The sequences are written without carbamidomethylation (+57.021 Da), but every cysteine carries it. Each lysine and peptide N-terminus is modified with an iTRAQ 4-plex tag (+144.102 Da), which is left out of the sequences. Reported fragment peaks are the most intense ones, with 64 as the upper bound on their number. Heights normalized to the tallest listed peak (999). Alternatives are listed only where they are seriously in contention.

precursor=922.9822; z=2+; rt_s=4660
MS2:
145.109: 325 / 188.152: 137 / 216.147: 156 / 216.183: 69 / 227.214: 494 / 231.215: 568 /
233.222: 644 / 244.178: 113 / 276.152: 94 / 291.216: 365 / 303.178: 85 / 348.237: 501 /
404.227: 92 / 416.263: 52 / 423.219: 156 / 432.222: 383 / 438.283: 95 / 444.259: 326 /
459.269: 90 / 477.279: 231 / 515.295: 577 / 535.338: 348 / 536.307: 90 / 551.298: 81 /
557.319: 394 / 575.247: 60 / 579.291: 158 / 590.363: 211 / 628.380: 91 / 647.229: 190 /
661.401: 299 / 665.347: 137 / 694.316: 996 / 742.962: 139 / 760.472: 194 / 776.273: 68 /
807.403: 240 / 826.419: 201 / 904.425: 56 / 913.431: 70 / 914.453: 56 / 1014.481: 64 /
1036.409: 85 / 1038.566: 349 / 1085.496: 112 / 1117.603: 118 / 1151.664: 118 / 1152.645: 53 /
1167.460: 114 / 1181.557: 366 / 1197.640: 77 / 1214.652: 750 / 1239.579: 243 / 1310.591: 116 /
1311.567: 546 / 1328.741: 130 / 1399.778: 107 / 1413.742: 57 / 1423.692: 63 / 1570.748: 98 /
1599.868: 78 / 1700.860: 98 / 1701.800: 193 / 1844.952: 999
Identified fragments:
291.216,y1
348.237,y2
477.279,y3
590.363,y4
661.401,y5
760.472,y6
1038.566,y8
1413.742,y11
216.147,b1
303.178,b2
432.222,b3
579.291,b4
694.316,b5
807.403,b6
1085.496,b8
459.269,y3-H2O
904.425,b7-H2O
188.152,a1
404.227,a3
551.298,a4
1844.952,parent
145.109,tag ion
Hits:
  ASEFDLN[Deamidated]YVALEGK [90%]
Calculated mass: 1843.9447 Da; Bond coverage: 12 of 13; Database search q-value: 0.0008; Taxon: Neisseria gonorrhoeae; Neutral mass: 1843.950 Da; Residues whose order the peaks leave open: N7-Y8

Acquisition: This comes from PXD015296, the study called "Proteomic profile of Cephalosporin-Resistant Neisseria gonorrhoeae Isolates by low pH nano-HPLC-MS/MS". Sample origin: Neisseria gonorrhoeae. Cells grown 20 h on GC agar, lysed in urea/SDS with sonication, reduced, alkylated, acetone-precipitated, trypsin-digested, iTRAQ 4plex labelled and pooled; high-pH RP fractionation into 12 fractions; nano-LC C18 on Q Exactive. The sample: material: cells; medium: GC agar; time: 20 h growth; extract: whole-cell lysate, tryptic peptides; itraq channels: reference strain ATCC 49226 (114) and three cephalosporin-resistant clinical isolates (115, 116, 117). Digested with trypsin. Which instrument? Q Exactive.